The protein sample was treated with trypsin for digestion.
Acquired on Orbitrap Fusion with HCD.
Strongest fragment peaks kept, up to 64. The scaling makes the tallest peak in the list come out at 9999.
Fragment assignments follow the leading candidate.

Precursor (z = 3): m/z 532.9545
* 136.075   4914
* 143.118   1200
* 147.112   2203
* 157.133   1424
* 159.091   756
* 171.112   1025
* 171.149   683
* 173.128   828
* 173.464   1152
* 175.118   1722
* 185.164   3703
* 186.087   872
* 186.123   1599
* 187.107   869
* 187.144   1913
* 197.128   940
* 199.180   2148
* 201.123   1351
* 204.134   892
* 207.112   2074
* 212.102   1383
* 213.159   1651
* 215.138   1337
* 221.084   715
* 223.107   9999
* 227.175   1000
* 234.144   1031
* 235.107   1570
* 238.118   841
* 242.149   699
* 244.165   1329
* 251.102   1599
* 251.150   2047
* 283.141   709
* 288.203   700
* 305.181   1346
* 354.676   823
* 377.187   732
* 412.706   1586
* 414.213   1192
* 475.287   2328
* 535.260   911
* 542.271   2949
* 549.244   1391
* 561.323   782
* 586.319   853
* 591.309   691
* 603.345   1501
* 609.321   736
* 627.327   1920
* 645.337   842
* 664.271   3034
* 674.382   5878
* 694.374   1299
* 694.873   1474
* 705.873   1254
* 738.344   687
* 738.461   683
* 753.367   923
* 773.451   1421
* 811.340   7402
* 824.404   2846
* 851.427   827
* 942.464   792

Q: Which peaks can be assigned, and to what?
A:
m/z 136.08: imm Y
m/z 147.11: y1
m/z 201.12: y4-NH3^2
m/z 234.14: y2
m/z 242.15: internal AVA
m/z 251.15: b2
m/z 283.14: internal PNA
m/z 305.18: y3
m/z 377.19: b6^2
m/z 412.71: b7^2
m/z 414.21: b3
m/z 475.29: y5
m/z 542.27: b4
m/z 586.32: y6-NH3
m/z 603.35: y6
m/z 674.38: y7
m/z 753.37: b6
m/z 773.45: y8
m/z 824.40: b7

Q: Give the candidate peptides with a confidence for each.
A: LHYQPNAVAQGLASK, 0.99

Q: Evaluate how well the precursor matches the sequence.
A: Theoretical m/z 532.9546; mass error -0.2 ppm.

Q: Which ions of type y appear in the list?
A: y1, y2, y3, y5, y6, y7 and y8.

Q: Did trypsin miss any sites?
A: None present.